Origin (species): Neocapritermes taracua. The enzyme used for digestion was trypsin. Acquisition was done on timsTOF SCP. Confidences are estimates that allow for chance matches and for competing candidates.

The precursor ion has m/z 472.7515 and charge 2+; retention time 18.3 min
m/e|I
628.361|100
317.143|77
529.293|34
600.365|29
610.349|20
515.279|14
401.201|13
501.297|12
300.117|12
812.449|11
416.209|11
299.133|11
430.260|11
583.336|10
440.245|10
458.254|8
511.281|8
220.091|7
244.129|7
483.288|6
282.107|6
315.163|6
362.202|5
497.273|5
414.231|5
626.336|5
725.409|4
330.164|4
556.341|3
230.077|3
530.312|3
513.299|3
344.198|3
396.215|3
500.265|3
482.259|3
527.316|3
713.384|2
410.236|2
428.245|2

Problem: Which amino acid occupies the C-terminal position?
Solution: N, that is, asparagine.

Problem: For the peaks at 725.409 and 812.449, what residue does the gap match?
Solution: It works out to 87.040, which fits serine (S) (residue mass 87.032).

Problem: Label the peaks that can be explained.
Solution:
mz,ion
220.091,y(2) +SN
317.143,y(3) +P
416.209,y(4) +V
244.129,b(2) +KD
458.254,b(4) +TI
529.293,b(5) +A
628.361,b(6) +V
725.409,b(7) +P
812.449,b(8) +S
299.133,y(3)-H2O
300.117,y(3)-NH3
440.245,b(4)-H2O
511.281,b(5)-H2O
610.349,b(6)-H2O
430.260,a(4)
501.297,a(5)
600.365,a(6)
330.164,internal DTI
401.201,internal DTIA

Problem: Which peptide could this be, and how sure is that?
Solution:
* KDTIAVPSN (near certain, 99%)